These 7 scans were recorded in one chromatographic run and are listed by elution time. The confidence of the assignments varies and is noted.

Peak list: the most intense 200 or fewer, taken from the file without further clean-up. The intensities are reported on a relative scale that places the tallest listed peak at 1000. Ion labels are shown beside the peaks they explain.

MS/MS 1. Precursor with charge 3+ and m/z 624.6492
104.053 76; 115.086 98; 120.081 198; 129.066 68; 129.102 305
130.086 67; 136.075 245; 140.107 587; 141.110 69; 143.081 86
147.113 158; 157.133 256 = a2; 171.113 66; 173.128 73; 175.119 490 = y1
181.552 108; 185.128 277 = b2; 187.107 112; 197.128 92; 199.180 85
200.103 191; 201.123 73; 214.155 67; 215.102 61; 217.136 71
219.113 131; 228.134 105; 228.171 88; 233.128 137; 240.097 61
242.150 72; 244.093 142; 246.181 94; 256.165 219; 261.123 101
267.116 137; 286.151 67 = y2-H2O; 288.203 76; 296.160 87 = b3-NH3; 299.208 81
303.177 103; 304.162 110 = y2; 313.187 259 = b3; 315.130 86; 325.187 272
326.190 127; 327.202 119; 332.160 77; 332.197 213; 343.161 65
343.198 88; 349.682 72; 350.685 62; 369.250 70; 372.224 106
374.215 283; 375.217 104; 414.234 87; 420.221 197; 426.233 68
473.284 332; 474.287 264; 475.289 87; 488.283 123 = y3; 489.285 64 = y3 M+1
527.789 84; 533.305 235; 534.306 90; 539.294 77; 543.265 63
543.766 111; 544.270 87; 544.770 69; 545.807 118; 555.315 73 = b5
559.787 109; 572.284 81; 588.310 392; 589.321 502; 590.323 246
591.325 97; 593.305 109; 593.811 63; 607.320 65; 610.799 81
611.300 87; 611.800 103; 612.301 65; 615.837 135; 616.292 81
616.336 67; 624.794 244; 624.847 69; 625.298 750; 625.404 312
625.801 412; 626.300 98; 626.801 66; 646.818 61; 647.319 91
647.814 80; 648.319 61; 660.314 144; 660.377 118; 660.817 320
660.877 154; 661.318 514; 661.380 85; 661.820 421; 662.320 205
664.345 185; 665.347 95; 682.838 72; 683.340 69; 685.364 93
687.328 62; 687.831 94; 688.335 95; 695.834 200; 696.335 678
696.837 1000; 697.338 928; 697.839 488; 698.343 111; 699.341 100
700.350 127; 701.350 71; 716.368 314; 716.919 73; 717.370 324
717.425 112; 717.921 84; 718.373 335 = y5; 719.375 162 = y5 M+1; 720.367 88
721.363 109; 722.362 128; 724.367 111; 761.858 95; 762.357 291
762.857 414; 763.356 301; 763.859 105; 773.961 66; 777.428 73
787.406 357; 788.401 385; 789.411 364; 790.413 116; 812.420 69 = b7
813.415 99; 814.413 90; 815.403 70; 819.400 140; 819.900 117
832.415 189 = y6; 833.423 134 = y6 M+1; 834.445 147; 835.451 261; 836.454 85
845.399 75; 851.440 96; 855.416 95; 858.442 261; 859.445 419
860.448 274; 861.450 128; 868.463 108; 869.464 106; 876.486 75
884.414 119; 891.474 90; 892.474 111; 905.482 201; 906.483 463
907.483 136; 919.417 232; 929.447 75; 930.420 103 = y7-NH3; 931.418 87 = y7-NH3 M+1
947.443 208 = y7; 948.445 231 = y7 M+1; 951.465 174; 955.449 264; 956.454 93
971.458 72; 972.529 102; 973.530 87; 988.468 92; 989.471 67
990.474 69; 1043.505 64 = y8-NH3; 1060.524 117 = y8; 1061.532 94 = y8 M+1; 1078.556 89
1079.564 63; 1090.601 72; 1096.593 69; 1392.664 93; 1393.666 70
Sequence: IAQLEEQLDNETK[+56.0262]ER
Estimated confidence: 0.75

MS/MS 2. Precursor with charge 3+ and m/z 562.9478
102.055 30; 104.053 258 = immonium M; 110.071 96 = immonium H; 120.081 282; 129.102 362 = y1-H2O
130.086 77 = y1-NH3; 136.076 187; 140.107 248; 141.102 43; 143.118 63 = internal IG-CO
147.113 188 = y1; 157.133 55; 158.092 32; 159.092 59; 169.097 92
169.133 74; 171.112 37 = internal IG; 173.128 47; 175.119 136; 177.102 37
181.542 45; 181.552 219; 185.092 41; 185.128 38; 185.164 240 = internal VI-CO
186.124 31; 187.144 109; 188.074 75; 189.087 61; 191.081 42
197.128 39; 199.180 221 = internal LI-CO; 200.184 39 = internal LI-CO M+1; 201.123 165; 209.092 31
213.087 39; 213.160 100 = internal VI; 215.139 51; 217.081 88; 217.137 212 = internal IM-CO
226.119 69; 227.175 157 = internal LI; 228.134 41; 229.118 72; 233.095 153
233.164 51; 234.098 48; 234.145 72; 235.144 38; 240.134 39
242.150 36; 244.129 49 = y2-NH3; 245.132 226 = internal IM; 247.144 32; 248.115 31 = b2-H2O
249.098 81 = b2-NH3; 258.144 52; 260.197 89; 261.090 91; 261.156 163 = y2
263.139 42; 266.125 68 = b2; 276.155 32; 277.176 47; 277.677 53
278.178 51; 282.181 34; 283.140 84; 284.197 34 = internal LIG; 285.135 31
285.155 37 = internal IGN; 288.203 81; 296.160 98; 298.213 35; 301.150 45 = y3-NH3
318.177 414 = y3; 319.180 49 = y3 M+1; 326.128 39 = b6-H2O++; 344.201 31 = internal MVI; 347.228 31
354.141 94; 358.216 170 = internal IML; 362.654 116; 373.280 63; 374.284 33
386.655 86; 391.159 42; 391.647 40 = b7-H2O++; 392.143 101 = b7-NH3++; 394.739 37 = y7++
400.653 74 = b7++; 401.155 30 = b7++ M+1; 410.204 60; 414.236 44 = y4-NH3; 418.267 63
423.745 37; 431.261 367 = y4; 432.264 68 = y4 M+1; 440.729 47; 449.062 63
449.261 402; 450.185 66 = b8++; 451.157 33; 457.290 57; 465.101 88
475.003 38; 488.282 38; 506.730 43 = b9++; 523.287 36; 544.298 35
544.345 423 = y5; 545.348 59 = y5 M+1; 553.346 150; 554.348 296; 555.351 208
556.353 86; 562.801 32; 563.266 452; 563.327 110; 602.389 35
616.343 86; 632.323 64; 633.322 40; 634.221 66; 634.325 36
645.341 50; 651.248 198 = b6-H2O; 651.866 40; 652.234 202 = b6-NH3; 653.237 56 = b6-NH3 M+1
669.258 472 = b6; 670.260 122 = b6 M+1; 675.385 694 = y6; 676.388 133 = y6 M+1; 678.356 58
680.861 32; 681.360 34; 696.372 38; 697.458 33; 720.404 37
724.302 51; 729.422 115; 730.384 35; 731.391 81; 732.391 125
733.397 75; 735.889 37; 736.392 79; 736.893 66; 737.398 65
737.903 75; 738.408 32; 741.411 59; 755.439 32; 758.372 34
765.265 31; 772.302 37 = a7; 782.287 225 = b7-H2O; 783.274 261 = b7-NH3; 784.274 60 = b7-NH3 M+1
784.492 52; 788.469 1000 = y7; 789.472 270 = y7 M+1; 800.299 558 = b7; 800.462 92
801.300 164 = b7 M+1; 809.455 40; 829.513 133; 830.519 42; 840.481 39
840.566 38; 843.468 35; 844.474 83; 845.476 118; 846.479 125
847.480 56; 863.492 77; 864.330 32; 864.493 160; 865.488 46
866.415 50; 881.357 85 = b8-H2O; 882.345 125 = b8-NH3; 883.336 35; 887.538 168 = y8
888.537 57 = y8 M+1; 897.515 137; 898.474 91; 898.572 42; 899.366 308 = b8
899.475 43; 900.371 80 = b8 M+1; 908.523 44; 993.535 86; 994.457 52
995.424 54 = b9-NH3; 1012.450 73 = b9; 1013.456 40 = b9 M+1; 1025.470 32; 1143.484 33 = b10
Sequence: QHSNSN[+0.9840]MVIMLIGNK
Estimated confidence: 0.65
Not ruled out: QHSN[+0.9840]SNMVIMLIGNK 0.35
Same sequence; the site is what is uncertain.

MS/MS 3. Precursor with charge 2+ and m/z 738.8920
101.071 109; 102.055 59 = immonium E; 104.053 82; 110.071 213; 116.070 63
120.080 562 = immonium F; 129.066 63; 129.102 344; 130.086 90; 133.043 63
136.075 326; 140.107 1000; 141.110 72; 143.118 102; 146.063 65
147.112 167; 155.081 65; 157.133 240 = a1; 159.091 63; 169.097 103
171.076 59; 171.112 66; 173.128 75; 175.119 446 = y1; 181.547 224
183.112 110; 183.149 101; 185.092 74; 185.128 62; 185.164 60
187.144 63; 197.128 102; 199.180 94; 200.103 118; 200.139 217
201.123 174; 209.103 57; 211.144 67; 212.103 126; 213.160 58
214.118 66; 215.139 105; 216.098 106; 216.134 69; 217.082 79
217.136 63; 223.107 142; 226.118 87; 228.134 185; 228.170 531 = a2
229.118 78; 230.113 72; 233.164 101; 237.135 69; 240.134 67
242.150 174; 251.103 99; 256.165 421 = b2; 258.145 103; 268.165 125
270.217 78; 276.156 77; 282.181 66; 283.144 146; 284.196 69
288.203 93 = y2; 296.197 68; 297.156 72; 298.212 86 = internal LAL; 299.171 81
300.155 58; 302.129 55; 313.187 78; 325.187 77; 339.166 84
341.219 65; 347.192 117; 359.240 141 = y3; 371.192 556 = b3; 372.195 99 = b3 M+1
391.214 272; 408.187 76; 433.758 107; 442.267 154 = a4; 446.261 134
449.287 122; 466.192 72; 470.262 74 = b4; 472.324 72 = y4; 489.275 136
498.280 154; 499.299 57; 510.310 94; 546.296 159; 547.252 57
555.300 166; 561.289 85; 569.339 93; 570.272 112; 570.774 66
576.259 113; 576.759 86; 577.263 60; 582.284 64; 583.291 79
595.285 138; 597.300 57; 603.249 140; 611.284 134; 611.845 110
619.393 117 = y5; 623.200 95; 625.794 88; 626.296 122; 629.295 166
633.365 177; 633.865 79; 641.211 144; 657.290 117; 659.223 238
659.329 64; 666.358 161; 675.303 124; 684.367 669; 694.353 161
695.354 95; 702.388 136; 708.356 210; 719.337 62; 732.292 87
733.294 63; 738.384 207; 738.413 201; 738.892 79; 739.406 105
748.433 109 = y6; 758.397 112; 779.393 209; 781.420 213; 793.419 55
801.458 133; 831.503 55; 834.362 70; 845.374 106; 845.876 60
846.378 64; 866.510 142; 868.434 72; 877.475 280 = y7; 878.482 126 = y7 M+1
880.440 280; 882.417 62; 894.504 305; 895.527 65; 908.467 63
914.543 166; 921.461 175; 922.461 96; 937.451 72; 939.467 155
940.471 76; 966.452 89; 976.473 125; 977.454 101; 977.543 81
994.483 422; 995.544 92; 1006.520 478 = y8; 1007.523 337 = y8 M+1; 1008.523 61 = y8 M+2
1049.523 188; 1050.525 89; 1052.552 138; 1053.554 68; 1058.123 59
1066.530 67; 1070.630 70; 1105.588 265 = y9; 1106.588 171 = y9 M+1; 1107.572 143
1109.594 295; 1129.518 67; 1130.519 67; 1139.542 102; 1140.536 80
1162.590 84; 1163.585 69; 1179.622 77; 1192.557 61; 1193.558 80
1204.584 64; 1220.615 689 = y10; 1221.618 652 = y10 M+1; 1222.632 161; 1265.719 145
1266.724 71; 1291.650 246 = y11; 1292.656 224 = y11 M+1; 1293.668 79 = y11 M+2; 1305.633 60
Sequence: K[+56.0262]ADVEEEFLALR selected as M+1
Estimated confidence: 0.75

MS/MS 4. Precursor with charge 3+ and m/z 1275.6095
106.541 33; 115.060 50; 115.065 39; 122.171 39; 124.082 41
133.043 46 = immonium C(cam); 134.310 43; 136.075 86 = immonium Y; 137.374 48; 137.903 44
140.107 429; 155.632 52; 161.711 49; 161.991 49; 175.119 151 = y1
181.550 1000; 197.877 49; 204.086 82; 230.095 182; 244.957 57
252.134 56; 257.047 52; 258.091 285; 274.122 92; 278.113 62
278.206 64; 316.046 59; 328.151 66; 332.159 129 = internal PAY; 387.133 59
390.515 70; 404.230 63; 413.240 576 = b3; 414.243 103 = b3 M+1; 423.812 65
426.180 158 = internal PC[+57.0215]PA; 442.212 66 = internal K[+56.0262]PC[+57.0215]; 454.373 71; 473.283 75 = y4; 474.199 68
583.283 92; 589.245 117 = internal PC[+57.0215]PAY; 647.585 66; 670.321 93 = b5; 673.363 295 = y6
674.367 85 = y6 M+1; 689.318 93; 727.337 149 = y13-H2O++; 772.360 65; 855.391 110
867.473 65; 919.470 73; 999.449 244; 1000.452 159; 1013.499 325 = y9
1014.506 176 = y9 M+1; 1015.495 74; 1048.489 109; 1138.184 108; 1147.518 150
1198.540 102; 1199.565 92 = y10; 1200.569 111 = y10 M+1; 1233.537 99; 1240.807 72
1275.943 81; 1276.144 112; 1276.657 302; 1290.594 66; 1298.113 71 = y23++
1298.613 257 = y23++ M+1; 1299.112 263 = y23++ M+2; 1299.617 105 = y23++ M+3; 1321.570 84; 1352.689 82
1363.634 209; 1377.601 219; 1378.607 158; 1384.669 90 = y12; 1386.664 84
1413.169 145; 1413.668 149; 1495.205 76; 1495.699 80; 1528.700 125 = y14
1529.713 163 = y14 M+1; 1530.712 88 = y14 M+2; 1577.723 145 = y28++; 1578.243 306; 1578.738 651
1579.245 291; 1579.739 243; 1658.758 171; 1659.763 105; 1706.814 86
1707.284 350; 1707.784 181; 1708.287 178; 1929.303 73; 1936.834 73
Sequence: LDK[+56.0262]PC[+57.0215]PAYVEPMTVVC[+57.0215]HLEGSGQWPQDAEAVQR selected as M+1
Estimated confidence: 0.40

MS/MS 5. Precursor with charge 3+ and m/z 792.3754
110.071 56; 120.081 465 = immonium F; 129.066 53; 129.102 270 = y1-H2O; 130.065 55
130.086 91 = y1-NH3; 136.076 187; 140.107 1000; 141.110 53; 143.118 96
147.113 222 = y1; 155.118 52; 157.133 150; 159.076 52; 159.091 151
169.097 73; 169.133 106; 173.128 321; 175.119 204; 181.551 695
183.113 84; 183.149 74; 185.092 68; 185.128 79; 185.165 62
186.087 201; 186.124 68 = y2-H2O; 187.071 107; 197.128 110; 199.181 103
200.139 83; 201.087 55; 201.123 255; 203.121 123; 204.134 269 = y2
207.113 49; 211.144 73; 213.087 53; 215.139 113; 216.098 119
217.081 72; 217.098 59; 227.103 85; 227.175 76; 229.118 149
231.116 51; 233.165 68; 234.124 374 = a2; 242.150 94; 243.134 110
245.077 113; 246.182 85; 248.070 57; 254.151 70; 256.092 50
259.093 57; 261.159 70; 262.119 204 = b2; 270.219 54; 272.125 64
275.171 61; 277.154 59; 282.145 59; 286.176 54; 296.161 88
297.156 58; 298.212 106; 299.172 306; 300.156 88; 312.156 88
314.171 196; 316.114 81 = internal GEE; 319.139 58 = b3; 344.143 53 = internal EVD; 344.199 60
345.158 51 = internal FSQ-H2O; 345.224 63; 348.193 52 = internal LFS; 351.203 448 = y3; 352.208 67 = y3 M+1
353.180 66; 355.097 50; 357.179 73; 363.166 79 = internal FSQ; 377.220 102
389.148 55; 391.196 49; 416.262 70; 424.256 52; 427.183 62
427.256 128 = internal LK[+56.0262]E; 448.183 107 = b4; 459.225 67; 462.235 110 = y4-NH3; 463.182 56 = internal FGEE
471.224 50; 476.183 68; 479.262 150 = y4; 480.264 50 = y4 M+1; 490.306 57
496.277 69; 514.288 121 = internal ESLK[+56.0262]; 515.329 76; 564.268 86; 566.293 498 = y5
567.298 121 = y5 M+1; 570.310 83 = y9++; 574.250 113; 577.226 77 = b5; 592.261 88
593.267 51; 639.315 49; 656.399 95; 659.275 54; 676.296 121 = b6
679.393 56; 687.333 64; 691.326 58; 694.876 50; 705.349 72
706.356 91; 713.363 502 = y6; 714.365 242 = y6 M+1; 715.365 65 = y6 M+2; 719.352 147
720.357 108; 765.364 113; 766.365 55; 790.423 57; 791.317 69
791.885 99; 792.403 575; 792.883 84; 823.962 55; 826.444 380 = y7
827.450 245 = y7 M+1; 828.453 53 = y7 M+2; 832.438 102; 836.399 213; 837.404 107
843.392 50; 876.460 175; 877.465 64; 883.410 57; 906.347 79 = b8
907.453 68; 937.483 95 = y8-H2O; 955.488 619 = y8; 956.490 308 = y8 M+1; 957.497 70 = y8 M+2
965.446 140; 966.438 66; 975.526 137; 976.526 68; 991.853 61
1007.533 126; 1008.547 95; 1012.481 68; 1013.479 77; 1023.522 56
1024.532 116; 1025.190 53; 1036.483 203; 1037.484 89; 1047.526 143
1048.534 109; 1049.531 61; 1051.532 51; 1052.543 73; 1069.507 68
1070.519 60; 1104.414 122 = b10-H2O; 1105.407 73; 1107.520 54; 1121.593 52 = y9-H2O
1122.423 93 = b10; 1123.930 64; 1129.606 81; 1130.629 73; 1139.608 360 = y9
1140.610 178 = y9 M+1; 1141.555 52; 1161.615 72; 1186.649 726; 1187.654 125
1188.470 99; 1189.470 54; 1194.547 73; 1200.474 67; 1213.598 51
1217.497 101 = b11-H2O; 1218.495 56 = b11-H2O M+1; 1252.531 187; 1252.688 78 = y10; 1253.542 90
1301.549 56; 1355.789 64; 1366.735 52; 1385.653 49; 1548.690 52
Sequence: NFGEEVDDESLK[+56.0262]ELFSQFGK selected as M+1
Estimated confidence: 0.90

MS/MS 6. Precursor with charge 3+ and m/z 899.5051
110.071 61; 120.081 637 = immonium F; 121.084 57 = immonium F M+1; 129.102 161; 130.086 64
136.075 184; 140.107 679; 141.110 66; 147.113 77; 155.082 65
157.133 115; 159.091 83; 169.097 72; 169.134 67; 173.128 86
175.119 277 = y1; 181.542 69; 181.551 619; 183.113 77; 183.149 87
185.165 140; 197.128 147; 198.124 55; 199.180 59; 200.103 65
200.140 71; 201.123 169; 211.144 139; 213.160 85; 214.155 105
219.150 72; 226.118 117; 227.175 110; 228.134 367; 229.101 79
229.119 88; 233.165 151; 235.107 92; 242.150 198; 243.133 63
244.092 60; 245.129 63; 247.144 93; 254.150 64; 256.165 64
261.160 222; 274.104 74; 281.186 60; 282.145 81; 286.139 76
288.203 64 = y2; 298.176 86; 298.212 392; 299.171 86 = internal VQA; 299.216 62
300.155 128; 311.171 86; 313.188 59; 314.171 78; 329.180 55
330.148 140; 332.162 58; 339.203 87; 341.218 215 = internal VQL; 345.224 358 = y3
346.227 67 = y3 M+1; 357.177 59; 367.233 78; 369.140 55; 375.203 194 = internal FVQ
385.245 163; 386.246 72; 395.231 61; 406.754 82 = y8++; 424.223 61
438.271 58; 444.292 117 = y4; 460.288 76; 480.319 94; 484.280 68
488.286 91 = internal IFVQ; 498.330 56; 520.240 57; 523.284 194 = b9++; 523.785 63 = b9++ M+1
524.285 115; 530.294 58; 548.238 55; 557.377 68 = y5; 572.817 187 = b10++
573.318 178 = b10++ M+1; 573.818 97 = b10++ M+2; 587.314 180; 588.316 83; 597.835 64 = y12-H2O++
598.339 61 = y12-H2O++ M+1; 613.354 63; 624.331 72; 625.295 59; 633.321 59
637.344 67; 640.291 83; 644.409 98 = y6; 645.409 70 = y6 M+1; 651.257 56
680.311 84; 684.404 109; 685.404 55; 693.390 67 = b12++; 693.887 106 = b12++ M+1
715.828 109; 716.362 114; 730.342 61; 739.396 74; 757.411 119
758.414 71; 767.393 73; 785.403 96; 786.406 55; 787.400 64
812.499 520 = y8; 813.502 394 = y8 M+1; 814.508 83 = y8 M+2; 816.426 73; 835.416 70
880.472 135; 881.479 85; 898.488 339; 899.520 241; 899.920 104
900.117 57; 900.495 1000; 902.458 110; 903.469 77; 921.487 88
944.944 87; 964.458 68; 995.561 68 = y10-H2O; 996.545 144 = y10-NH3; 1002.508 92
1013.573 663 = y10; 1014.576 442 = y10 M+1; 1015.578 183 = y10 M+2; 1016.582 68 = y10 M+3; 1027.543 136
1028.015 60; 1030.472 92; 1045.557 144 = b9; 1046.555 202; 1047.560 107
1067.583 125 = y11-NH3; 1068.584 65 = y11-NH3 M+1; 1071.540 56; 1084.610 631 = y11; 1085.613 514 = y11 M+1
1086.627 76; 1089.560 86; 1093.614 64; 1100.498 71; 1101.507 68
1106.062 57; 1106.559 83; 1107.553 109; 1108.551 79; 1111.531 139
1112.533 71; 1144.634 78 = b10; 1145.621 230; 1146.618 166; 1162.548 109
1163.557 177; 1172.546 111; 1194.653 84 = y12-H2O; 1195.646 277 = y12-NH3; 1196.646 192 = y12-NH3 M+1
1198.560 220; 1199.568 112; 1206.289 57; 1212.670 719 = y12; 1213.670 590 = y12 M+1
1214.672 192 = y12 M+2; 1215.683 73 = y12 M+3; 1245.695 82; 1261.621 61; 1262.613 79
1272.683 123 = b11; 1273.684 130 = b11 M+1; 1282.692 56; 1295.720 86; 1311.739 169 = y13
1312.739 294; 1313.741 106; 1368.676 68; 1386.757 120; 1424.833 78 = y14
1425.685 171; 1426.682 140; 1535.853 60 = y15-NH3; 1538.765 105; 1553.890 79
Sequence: LK[+57.0215]SIDNGIFVQLVQANSPASLVGLR
Estimated confidence: 0.60
Not ruled out: LKSID[+57.0215]NGIFVQLVQANSPASLVGLR 0.10
Same sequence; the site is what is uncertain.

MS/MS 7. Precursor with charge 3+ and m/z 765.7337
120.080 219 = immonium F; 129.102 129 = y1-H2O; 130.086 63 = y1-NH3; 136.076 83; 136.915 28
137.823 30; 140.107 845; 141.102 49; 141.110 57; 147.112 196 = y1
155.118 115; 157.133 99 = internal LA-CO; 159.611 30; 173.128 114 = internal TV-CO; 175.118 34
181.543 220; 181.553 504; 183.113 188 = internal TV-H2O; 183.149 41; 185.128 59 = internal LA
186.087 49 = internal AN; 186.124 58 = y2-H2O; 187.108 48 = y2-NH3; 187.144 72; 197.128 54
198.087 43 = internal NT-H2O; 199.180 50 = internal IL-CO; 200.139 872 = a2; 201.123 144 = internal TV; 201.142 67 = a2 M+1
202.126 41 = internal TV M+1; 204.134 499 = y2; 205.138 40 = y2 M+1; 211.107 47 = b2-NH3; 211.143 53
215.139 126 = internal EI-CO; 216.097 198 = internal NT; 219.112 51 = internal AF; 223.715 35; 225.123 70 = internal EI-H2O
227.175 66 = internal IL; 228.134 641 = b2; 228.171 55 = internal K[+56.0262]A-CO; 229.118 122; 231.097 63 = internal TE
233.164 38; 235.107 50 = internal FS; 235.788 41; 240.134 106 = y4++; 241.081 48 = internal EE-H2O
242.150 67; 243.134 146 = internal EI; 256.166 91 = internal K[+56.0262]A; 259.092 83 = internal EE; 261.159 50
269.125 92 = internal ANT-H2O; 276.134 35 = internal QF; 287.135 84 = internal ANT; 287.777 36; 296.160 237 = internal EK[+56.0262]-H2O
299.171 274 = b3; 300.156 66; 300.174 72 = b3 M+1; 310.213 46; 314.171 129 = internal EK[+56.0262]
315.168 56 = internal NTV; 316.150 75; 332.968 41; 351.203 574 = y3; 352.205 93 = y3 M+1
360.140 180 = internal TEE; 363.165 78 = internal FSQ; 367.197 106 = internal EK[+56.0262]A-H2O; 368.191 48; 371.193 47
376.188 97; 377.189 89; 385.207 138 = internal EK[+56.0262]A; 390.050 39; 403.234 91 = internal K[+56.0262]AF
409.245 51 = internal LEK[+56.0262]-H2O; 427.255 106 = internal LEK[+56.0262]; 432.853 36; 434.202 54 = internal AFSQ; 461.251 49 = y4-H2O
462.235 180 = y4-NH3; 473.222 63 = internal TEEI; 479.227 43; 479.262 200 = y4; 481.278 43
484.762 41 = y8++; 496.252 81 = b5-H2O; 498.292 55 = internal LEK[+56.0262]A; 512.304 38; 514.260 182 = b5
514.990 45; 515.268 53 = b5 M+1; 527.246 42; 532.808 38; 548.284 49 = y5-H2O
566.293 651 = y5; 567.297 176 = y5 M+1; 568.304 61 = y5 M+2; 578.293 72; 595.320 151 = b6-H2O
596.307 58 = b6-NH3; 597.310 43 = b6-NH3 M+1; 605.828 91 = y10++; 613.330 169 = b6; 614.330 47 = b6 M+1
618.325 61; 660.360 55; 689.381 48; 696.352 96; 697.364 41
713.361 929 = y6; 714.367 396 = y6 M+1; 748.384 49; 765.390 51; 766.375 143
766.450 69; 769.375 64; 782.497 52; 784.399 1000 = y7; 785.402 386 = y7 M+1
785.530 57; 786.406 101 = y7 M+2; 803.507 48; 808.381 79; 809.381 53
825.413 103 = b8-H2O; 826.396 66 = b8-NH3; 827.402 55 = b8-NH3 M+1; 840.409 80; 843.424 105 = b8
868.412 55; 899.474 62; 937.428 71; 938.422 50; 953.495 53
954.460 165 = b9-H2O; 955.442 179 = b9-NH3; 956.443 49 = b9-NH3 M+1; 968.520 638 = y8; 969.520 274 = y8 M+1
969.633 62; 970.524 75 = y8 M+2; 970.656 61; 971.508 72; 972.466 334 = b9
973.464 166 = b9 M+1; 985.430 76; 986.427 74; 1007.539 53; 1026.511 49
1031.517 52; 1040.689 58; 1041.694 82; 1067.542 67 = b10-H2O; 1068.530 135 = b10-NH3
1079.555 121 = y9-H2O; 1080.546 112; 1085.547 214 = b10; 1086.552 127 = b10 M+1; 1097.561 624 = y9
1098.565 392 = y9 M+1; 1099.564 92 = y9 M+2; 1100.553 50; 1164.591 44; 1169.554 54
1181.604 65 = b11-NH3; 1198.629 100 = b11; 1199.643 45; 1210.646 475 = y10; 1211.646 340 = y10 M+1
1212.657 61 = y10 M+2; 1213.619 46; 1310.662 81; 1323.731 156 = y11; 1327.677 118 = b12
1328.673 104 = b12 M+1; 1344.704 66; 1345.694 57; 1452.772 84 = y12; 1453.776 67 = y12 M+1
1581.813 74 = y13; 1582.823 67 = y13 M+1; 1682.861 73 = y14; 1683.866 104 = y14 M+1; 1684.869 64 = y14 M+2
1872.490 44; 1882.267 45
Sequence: NLANTVTEEILEK[+56.0262]AFSQFGK
Estimated confidence: 0.90

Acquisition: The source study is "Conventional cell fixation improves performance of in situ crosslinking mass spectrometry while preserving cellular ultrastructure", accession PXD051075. Species listed for the study: Escherichia coli and Homo sapiens. The proteins had been digested by trypsin. How were the spectra acquired? On Orbitrap Eclipse, using HCD.